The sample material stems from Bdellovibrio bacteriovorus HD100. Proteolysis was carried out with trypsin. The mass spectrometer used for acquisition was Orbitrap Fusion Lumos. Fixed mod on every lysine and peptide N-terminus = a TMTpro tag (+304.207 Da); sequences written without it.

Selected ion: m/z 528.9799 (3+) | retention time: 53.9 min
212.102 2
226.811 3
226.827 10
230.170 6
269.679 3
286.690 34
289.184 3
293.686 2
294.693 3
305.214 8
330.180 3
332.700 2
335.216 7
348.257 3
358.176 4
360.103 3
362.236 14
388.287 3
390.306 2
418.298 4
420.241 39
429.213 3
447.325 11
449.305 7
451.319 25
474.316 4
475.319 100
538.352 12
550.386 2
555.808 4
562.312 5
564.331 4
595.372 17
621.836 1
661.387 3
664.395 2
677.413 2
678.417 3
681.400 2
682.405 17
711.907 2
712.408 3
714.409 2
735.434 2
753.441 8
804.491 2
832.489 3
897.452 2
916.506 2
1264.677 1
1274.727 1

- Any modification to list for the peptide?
  No, nothing to report.

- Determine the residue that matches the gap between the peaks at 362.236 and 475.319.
  The gap equals 113.083 and corresponds to leucine or isoleucine (L/I), which has a residue mass of 113.084.

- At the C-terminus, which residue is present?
  Lysine, i.e. K.

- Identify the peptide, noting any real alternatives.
  GIPPYASGSK (confidence 0.99)

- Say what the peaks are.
  - 451.319: y1
- 538.352: y2
- 269.679: y2^2
- 595.372: y3
- 682.405: y4
- 753.441: y5
- 916.506: y6
- 555.808: y8^2
- 362.236: b1
- 475.319: b2
- 832.489: b5
- 289.184: y3-H2O^2
- 664.395: y4-H2O
- 332.700: y4-H2O^2
- 735.434: y5-H2O
- 447.325: a2
- 804.491: a5
- 358.176: internal PPY
- 429.213: internal PPYA
- 305.214: intact tag

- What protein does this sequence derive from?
  Lipoprotein (Bd1205, Q6MNN9), residues 118 to 127.

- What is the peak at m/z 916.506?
  The ion y6 gives the peak at m/z 916.506; it corresponds to the last 6 residues (YASGSK), charge 1+.